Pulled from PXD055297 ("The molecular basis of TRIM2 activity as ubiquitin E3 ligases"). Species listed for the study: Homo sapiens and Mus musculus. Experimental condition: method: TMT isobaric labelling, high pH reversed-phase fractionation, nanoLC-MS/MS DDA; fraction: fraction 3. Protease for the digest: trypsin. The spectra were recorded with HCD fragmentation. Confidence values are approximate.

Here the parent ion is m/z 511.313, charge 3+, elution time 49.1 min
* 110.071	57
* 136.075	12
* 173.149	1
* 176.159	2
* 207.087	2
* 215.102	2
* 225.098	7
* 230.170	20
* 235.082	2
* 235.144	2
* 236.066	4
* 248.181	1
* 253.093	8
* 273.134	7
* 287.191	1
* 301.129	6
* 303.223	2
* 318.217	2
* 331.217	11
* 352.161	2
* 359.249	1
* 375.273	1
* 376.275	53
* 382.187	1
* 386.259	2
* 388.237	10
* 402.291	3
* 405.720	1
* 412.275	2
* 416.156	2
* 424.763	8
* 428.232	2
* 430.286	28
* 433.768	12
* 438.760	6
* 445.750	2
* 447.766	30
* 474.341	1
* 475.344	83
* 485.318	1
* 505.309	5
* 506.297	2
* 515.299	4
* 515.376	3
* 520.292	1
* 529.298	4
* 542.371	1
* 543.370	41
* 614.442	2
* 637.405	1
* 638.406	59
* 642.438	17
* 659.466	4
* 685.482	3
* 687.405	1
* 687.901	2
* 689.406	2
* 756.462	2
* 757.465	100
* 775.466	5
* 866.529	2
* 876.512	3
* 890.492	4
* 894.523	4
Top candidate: (+229.16)-TVLVDHYVK(+229.16) [0.99]
Modified residues: a TMT 6/10/11-plex tag on the N-terminus and a TMT 6/10/11-plex tag on K9
Calculated monoisotopic mass: 1530.9176 Da
Explained intensity: 89%
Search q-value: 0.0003
Source protein: Isoleucine--tRNA ligase, cytoplasmic (Iars1, Q8BU30)
Position in protein: 306-314
Protein's organism: Mus musculus
Peptide ends: one end was not made by the enzyme
Assigned peaks: 376.275 y1; 475.344 y2; 638.406 y3; 775.466 y4; 388.237 y4(2+); 890.492 y5; 445.750 y5(2+); 331.217 b1; 430.286 b2; 543.370 b3; 642.438 b4; 757.465 b5; 894.523 b6; 447.766 b6(2+); 529.298 b7(2+); 359.249 y1-NH3; 412.275 b2-H2O; 876.512 b6-H2O; 438.760 b6-H2O(2+); 520.292 b7-H2O(2+); 303.223 a1; 402.291 a2; 515.376 a3; 614.442 a4; 866.529 a6; 505.309 precursor-H2O(3+); 215.102 internal-VD; 225.098 internal-DH-CO; 253.093 internal-DH; 273.134 internal-HY-CO; 301.129 internal-HY; 352.161 internal-VDH; 416.156 internal-DHY; 110.071 imm(H); 136.075 imm(Y); 230.170 cleaved tag